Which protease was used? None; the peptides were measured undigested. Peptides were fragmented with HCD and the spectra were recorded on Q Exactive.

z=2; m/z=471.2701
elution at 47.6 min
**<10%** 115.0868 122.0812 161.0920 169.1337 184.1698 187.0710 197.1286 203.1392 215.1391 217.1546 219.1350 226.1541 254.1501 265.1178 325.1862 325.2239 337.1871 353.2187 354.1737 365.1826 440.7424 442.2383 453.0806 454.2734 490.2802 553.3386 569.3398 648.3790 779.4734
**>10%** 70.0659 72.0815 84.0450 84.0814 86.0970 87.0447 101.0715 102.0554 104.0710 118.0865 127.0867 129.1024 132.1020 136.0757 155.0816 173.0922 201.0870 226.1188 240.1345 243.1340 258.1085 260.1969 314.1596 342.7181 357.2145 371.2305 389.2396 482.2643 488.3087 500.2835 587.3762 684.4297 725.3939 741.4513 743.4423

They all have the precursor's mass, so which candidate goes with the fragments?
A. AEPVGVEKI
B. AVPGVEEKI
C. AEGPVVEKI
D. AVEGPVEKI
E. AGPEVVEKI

C, AEGPVVEKI.

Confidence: 99%
Assigned peaks:
immonium P 70.07
immonium V 72.08
immonium E-H2O 84.05
immonium K-NH3 84.08
immonium L/I 86.10
immonium E 102.06
GP-CO internal 127.09
y1 132.10
GP internal 155.08
PV-CO internal 169.13
a2 173.09
EG internal 187.07
PV internal 197.13
b2 201.09
GPV internal 254.15
b3 258.11
y2 260.20
y6++ 342.72
GPVV internal 353.22
VEK internal 357.21
y7++ 371.23
y3 389.24
y4 488.31
PVVEK internal 553.34
y5 587.38
y6 684.43
y7 741.45